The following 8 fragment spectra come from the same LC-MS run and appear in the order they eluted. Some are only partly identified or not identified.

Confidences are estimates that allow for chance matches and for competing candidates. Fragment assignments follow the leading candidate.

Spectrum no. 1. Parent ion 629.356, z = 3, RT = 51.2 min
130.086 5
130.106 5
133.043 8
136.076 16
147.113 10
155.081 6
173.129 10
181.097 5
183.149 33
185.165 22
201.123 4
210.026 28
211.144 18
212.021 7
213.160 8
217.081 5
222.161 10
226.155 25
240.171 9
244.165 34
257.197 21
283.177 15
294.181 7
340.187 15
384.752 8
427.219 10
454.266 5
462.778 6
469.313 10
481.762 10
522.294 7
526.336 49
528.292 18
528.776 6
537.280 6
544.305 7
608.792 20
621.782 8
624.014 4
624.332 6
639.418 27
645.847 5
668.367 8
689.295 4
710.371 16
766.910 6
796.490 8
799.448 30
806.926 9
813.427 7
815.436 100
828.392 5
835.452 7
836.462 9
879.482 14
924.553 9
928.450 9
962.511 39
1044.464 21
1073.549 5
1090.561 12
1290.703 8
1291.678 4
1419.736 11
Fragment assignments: none
Peptide call: none found

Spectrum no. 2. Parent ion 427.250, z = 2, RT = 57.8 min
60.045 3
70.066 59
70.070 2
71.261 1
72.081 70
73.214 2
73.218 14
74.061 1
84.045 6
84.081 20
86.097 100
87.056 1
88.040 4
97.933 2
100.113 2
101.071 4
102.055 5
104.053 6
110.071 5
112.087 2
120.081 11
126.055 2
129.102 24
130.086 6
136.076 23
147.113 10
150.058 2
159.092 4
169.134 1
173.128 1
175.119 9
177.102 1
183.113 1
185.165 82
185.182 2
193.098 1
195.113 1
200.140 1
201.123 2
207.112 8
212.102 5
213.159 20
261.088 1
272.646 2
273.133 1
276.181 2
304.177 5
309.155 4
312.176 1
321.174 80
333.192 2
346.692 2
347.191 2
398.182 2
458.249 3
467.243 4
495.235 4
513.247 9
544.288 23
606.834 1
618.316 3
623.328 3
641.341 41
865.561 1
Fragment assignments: 147.113 = y1 | 333.192 = y2 | 544.288 = y4 | 272.646 = y4^2 | 641.341 = y5 | 321.174 = y5^2 | 213.159 = b2 | 129.102 = y1-H2O | 130.086 = y1-NH3 | 185.165 = a2 | 195.113 = internal PP | 212.102 = internal PN | 309.155 = internal PPN | 398.182 = internal PNW | 495.235 = internal PPNW | 70.066 = imm P | 72.081 = imm V | 84.081 = imm K-NH3 | 86.097 = imm L/I | 87.056 = imm N | 159.092 = imm W
Peptide call: VLPPNWK (25%)

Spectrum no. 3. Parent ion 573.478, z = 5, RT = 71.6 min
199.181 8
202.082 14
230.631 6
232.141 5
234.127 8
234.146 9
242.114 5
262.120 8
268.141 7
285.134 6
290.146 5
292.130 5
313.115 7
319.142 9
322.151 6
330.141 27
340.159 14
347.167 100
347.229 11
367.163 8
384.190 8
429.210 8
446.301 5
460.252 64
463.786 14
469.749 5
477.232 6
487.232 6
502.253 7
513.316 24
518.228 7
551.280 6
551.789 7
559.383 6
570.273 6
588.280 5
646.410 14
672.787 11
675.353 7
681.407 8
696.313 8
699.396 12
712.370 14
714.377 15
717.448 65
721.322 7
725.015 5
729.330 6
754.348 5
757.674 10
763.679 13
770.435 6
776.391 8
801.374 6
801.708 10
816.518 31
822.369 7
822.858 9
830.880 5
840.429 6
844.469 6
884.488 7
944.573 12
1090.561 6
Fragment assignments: none
Peptide call: no confident match

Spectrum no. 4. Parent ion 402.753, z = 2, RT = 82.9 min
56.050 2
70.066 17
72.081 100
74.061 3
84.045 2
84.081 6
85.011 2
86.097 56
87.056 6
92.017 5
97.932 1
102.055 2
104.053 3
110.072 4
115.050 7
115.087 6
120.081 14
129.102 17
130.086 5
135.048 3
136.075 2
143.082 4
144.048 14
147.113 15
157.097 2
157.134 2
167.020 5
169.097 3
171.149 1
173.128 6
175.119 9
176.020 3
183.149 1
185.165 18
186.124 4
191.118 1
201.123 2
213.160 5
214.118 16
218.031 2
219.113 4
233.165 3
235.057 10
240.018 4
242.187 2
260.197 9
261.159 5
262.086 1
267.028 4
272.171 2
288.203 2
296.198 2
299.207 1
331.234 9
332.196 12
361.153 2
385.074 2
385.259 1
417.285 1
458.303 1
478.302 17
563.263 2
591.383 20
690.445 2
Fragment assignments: 147.113 = y1 | 331.234 = y3 | 478.302 = y4 | 591.383 = y5 | 296.198 = y5^2 | 214.118 = b2 | 129.102 = y1-H2O | 130.086 = y1-NH3 | 201.123 = y2-NH3 | 87.056 = a1 | 186.124 = a2 | 299.207 = a3 | 185.165 = internal VL-CO | 213.160 = internal VL | 233.165 = internal LF-CO | 261.159 = internal LF | 332.196 = internal FLA | 72.081 = imm V | 84.081 = imm K-NH3 | 86.097 = imm L/I | 120.081 = imm F
Peptide call: NVLFLAK (50%) or NLVFLAK (15%)
The peaks leave doubt about the order of one residue pair.

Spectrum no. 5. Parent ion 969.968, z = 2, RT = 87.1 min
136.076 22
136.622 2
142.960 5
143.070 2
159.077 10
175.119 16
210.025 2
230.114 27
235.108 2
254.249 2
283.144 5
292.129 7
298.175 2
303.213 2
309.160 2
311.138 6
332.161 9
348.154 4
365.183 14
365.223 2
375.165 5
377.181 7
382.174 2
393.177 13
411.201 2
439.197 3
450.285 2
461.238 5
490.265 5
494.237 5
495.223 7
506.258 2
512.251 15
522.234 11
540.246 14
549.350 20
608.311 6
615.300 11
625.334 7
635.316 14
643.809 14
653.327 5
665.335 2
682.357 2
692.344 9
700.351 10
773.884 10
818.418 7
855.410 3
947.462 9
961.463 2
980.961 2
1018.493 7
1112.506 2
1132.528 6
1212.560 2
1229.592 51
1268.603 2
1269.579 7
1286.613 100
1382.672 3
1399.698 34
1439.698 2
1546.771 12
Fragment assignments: none
Peptide call: unassigned

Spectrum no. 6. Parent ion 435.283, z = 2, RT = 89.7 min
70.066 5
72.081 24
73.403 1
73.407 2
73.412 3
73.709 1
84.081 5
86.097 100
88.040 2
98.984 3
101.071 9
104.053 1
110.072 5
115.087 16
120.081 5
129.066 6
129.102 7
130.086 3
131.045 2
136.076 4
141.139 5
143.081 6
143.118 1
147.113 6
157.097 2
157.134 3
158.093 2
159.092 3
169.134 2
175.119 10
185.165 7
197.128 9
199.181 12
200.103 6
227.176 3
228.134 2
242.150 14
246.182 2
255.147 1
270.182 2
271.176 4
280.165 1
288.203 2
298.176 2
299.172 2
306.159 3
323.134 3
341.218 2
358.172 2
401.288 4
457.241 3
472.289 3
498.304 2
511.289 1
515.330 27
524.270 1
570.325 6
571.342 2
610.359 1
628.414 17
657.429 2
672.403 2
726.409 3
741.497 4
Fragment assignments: 175.119 = y1 | 288.203 = y2 | 401.288 = y3 | 515.330 = y4 | 628.414 = y5 | 741.497 = y6 | 129.066 = b2 | 242.150 = b3 | 158.093 = y1-NH3 | 271.176 = y2-NH3 | 498.304 = y4-NH3 | 101.071 = a2 | 199.181 = internal LI-CO | 227.176 = internal LI | 228.134 = internal IN | 341.218 = internal LIN | 86.097 = imm L/I
Peptide call: GALINLLR (95%)

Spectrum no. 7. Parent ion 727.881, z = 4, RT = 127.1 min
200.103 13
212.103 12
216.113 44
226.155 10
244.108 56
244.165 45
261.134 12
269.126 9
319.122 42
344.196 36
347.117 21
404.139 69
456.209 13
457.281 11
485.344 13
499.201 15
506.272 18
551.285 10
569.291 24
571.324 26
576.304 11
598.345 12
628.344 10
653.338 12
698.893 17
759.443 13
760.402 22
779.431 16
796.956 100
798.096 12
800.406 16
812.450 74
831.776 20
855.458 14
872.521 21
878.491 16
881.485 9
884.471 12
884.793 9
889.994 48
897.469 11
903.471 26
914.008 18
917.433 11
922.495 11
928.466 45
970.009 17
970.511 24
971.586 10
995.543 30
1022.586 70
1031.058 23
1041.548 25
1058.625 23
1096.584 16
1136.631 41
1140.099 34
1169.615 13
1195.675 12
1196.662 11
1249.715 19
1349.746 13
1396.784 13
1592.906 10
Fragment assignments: none
Peptide call: unidentified

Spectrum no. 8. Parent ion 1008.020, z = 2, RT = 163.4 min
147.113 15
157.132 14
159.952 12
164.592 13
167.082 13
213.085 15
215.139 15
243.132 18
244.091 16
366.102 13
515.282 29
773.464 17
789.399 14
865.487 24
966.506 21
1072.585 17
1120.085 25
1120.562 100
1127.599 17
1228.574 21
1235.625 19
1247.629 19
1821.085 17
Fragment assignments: none
Peptide call: no peptide assigned

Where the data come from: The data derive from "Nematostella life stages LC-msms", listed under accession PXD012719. This sample is of Nematostella vectensis origin. Digestion of the proteins employed trypsin. Setup: Q Exactive, HCD.